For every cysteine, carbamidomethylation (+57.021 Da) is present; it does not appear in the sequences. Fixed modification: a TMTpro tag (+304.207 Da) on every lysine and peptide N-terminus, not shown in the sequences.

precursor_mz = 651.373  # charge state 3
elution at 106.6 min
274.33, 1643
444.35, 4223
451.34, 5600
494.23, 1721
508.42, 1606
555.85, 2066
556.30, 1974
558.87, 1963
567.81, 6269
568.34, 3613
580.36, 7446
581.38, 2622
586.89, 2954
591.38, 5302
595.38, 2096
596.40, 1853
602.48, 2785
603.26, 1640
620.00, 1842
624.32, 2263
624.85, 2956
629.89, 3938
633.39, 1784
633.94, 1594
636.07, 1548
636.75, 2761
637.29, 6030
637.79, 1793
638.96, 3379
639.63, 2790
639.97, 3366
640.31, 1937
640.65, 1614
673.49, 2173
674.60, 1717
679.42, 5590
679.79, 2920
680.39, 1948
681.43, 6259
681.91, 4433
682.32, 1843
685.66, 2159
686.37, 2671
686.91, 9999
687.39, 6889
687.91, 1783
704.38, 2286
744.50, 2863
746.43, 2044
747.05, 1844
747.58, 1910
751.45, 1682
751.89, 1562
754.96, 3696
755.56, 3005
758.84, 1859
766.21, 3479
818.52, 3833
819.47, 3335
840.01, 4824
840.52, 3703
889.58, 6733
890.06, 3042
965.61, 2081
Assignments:
ion	m/z
b14²⁺	889.58
b8²⁺	567.81
b10²⁺	681.43
y5	591.38
b13²⁺	840.01
y4	444.35
y7	818.52
b11²⁺	754.96
b9²⁺	624.85
b5	744.50
b3	602.48
y6-H2O	686.37
y6	704.38
b4	673.49
y8	965.61
y11²⁺	640.31
y2	274.33
Leading candidate: LLAAADQFNIM(ox)GIVR
Match probability: 0.99
Mods: oxidation on M11
Chemical formula: C81[13C]7H147N21[15N]2O24S
Backbone bonds with an ion: 10 of 14
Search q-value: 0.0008
Organism: Macaca mulatta
Precursor neutral mass: 1951.097 Da
Order not shown by the fragments: L1-A3, D6-Q7, G12-I13

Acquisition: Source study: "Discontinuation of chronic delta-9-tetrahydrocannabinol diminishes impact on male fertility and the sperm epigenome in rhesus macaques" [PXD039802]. Origin (species): Macaca mulatta. Conditions of this sample: run type: fraction series; material: seminal fluid; mixed conditions: pre-THC, moderate THC, heavy THC and post-discontinuation samples plus pooled reference. Digestion: trypsin. Spectrometer: Orbitrap Fusion. Fragment masses are of low resolution, good to about 0.5 m/z.